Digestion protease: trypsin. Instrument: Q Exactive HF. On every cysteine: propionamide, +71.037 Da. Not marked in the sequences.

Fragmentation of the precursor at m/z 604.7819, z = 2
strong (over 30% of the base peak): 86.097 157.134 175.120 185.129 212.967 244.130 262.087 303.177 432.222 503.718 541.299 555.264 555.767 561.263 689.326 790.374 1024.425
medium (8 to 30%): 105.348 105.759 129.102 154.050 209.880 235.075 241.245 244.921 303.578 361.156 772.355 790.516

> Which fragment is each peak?
y6: 790.374
immonium L/I: 86.097
y2: 303.177
y8-18^2+: 503.718
a2: 157.134
b2: 185.129
y1: 175.120
y5: 689.326
y8: 1024.425
y4: 561.263
y3: 432.222
internal-SM[Oxidation]: 235.075
y6-18: 772.355

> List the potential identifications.
LASM[Oxidation]TQEEQR
Certainty: secure
Also possible: none found

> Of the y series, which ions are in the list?
y1, y2, y3, y4, y5, y6 and y8.

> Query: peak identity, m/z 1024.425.
At m/z 1024.425 the ion is y8, which denotes the last 8 residues (SMTQEEQR), charge 1+.

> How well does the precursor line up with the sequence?
The calculated value is m/z 604.7824, and the resulting error is -0.9 ppm.

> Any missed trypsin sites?
Count: 0.